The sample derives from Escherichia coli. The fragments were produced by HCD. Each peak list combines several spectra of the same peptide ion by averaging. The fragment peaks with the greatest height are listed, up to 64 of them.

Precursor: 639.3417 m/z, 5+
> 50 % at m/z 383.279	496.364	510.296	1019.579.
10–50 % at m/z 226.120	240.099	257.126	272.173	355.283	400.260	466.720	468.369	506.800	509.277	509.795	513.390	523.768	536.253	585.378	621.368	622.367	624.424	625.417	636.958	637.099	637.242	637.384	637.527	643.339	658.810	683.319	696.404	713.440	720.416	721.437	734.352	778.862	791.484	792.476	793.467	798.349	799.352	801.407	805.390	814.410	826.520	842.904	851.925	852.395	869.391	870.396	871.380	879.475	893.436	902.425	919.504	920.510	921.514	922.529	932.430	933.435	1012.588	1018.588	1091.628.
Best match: RLLIQQGDADMARDLGADQIDALQGKPGVK
Estimated probability: 90%
Modified residues: none | Chemical formula: C135H230N42O45S | Calculated monoisotopic mass: 3191.6721 Da | Cleavages seen: 10 of 29 | Order not fixed by the main ion series: R1-L3, G7-G16, A17-I20, D21-A22, G25-K26, P27-K30
Labelled peaks: 496.36: b4 | 383.28: b3 | 624.42: b5 | 1012.59: y10 | 400.26: y4 | 468.37: a4 | 585.38: y6 | 792.48: b7-NH3 | 793.47: b7-NH3 M+1 | 713.44: y7 | 826.52: y8 | 791.48: b7-H2O | 814.41: y24+++ | 355.28: a3 | 625.42: b5 M+1 | 506.80: y10++ | 720.42: y14++ | 696.40: y7-NH3